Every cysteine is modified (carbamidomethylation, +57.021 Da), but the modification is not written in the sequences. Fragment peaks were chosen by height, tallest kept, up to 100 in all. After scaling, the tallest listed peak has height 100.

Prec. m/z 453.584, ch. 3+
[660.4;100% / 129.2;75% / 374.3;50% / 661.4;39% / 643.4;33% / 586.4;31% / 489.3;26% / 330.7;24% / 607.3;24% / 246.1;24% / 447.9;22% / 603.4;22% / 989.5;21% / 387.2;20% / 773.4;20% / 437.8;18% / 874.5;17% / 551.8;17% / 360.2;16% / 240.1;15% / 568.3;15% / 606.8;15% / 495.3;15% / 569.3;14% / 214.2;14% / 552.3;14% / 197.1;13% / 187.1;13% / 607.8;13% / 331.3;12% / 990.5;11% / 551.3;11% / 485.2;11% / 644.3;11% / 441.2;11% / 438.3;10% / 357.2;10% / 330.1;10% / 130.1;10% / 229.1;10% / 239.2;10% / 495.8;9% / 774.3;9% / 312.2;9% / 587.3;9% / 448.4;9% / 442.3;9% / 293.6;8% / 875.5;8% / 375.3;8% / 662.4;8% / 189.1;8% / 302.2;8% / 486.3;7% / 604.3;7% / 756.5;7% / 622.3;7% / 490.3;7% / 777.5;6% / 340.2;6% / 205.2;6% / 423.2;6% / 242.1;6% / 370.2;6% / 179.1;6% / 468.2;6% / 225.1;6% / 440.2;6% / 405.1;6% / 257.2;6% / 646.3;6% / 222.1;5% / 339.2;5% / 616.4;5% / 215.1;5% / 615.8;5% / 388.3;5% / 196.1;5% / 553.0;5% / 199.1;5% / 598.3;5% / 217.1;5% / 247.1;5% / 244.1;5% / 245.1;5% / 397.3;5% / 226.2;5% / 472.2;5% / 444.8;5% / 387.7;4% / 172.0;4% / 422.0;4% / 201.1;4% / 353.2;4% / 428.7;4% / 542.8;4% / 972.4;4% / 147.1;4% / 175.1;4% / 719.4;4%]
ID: KQLDTLGNDKGR[+14.0157] 75%; or KQLDTLGNDK[+14.0157]GR 5%; or KQLDTLGND[+14.0157]KGR 5%
Peak annotations, assuming the first: y2 = 246.1; y3 = 374.3; y4 = 489.3; y5 = 603.4; y6 = 660.4; y7 = 773.4; y7^2+ = 387.2; y8 = 874.5; y8^2+ = 437.8; y9 = 989.5; y9^2+ = 495.3; y10^2+ = 551.8; y11^2+ = 615.8; b2 = 257.2; b2^2+ = 129.2; b4 = 485.2; b5 = 586.4; b7 = 756.5; y6-17 = 643.4; b2-18 = 239.2; b2-17 = 240.1; b3-17 = 353.2; b4-17 = 468.2; b5-18 = 568.3; a2 or y2-17 = 229.1; y6^2+ or y9^3+ = 330.7; precursor-18^3+ = 447.9; y3 iso1 = 375.3; y4 iso1 = 490.3; b5 iso1 = 587.3; y5 iso1 = 604.3; y6-17 iso1 = 644.3; y6 iso1 = 661.4; y7 iso1 = 774.3; y8 iso1 = 875.5; y9 iso1 = 990.5

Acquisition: The sample derives from Homo sapiens. ThinPrep cell pellet lysed in RapiGest, sonicated, reduced, alkylated and trypsin-digested; nanoLC on PepMap C18 with 30 min gradient; DDA top-speed HCD on Orbitrap Fusion or Fusion Lumos; Mascot search. Conditions of this sample: material: cervical cytology cells (ThinPrep liquid-based sample); method: Orbitrap Fusion, DDA. The protease here was trypsin. The fragment scans are low resolution (about ±0.5 m/z).